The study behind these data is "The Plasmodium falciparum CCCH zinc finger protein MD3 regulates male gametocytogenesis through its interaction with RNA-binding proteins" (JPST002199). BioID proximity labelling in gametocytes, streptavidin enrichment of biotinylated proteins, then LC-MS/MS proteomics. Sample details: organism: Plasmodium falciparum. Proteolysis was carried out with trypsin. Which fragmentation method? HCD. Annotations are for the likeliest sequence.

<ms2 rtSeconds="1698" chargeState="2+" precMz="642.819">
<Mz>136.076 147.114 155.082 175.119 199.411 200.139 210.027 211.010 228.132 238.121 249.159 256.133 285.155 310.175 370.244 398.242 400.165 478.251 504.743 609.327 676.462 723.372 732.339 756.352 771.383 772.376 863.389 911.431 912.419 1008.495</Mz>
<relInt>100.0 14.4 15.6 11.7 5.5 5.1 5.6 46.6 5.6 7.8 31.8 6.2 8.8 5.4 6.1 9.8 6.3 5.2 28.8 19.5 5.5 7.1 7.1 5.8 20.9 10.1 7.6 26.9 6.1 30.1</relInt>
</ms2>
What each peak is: 147.114 is y1, 310.175 is y2, 609.327 is y5, 723.372 is y6, 911.431 is y8, 1008.495 is y9, 504.743 is y9++, 756.352 is b7-NH3, 249.159 is a2, 155.082 is internal PG, 400.165 is internal PGMN, 136.076 is Y immonium
Candidate sequences:
1. YLPGMNPTTYK (prob. 99%)
Modified residues: none
Molecular formula: C59H89N13O17S
Calculated mass: 1283.6220 Da
Bonds covered: 6 of 10
Precursor neutral mass: 1283.623 Da
Termini: one end was not made by the enzyme
Order not fixed by the main ion series: Y1-L2, G4-M5, P7-T9